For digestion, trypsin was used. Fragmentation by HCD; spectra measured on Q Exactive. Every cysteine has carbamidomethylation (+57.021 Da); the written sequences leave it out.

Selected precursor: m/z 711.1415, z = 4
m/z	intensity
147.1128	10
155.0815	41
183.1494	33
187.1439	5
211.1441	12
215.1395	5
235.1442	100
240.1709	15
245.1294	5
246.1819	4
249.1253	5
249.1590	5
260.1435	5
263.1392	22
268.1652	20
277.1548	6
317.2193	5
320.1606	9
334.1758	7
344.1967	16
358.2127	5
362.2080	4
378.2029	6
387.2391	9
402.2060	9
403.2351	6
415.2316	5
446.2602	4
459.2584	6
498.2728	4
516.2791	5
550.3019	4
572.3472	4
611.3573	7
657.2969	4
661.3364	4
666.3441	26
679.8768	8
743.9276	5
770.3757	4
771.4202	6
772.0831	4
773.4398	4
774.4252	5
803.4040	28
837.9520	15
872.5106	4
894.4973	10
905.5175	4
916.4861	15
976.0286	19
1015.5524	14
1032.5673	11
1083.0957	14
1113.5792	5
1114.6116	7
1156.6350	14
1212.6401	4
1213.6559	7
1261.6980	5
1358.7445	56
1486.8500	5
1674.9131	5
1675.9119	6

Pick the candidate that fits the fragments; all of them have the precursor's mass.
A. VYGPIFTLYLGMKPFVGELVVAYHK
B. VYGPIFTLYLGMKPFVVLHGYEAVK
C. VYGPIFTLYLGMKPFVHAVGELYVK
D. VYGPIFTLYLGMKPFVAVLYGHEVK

Which one? B, VYGPIFTLYLGMKPFVVLHGYEAVK. Count the b and y ions that match: 18 for A, 25 for B, 19 for C and 19 for D.

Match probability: 99%
Identified fragments:
147.1128  y1+
246.1819  y2+
317.2193  y3+
446.2602  y4+
666.3441  y6+
803.4040  y7+
402.2060  y7++
916.4861  y8+
1015.5524  y9+
1114.6116  y10+
1261.6980  y11+
1358.7445  y12+
679.8768  y12++
1486.8500  y13+
743.9276  y13++
1674.9131  y15+
837.9520  y15++
894.4973  y16++
976.0286  y17++
1032.5673  y18++
1083.0957  y19++
1156.6350  y20++
771.4202  y20+++
263.1392  b2+
320.1606  b3+
245.1294  b2-H2O+
235.1442  a2+
155.0815  internal-GP
183.1494  internal-PI-CO
187.1439  internal-TL-CO
211.1441  internal-PI
215.1395  internal-TL
249.1253  internal-FT
249.1590  internal-LY-CO
260.1435  internal-MK
268.1652  internal-GPI
277.1548  internal-LY
334.1758  internal-YLG
344.1967  internal-PFV
358.2127  internal-PIF
362.2080  internal-IFT
378.2029  internal-TLY
415.2316  internal-GPIF
459.2584  internal-PIFT
572.3472  internal-PIFTL
1675.9119  y15+ isotope